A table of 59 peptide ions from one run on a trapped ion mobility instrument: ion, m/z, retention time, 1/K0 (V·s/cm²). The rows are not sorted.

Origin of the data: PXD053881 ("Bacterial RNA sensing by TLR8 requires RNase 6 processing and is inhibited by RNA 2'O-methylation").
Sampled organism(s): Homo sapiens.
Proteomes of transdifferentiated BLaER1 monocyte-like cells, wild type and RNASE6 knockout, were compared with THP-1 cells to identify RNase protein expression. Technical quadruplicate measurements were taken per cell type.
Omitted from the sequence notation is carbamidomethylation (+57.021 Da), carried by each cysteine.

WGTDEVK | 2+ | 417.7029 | 15.5 min | 0.769
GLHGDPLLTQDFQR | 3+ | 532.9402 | 47.8 min | 0.770
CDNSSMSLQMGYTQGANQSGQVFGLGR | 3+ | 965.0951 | 73.4 min | 0.991
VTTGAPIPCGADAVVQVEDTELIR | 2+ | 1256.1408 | 79.2 min | 1.301
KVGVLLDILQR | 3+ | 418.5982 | 68.8 min | 0.747
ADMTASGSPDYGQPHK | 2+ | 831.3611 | 13.1 min | 1.018
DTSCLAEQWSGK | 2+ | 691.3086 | 40.9 min | 0.934
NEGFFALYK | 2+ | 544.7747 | 64.7 min | 0.852
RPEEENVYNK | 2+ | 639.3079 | 7.0 min | 0.921
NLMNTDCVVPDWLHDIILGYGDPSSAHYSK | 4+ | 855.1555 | 90.3 min | 1.023
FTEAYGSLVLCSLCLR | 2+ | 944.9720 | 84.8 min | 1.136
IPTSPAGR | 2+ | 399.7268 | 13.7 min | 0.762
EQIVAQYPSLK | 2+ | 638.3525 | 44.6 min | 0.938
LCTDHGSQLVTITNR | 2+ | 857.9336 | 31.6 min | 1.063
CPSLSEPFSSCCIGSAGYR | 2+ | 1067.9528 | 63.1 min | 1.180
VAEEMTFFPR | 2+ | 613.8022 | 61.5 min | 0.921
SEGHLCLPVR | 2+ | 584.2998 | 27.3 min | 0.880
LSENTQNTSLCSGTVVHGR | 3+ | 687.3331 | 23.2 min | 0.928
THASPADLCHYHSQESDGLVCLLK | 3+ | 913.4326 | 55.7 min | 0.987
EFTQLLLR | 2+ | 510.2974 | 64.1 min | 0.853
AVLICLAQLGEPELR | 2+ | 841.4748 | 83.1 min | 1.079
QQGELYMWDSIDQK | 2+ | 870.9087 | 68.3 min | 1.099
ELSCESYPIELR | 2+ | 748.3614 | 55.9 min | 0.994
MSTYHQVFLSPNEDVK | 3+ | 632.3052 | 43.9 min | 0.852
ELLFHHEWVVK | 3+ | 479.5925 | 49.6 min | 0.775
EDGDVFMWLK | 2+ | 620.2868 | 81.7 min | 0.904
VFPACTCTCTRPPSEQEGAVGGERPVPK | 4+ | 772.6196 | 34.8 min | 0.994
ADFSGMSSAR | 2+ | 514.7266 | 18.2 min | 0.834
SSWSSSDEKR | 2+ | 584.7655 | 5.6 min | 0.885
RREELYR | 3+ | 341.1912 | 2.9 min | 0.698
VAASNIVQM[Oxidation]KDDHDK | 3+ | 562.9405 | 9.1 min | 0.825
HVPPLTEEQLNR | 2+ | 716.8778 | 25.0 min | 0.965
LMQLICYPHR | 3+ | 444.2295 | 48.8 min | 0.736
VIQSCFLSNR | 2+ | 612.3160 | 36.8 min | 0.916
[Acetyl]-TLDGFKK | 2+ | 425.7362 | 16.9 min | 0.779
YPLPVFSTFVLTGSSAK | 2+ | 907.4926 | 87.8 min | 1.129
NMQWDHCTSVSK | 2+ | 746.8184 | 18.7 min | 0.973
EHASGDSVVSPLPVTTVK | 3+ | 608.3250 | 43.9 min | 0.839
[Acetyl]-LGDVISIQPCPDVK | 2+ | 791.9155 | 71.2 min | 1.037
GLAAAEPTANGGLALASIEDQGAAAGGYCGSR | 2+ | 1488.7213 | 73.5 min | 1.386
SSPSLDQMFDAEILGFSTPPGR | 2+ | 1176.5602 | 90.3 min | 1.256
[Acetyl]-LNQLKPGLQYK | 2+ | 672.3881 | 41.1 min | 0.989
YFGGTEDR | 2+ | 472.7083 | 11.3 min | 0.801
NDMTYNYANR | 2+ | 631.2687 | 20.1 min | 0.899
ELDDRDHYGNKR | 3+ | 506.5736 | 2.9 min | 0.761
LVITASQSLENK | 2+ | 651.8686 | 36.4 min | 0.978
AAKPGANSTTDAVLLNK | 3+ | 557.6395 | 22.5 min | 0.806
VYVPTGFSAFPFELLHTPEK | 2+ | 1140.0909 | 88.0 min | 1.319
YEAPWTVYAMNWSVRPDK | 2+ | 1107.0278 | 81.0 min | 1.298
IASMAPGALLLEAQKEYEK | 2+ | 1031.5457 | 75.4 min | 1.338
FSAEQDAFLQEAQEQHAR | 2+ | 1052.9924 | 50.1 min | 1.245
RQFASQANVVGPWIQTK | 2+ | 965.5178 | 54.1 min | 1.144
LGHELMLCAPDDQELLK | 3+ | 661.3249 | 66.7 min | 0.869
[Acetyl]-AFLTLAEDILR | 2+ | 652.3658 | 94.5 min | 0.990
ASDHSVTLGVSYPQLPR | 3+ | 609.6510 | 58.4 min | 0.870
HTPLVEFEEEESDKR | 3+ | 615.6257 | 33.5 min | 0.893
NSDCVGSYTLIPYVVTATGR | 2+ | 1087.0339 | 81.8 min | 1.205
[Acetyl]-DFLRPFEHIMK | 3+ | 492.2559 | 73.1 min | 0.776
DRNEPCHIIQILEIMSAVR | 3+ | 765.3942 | 88.3 min | 0.896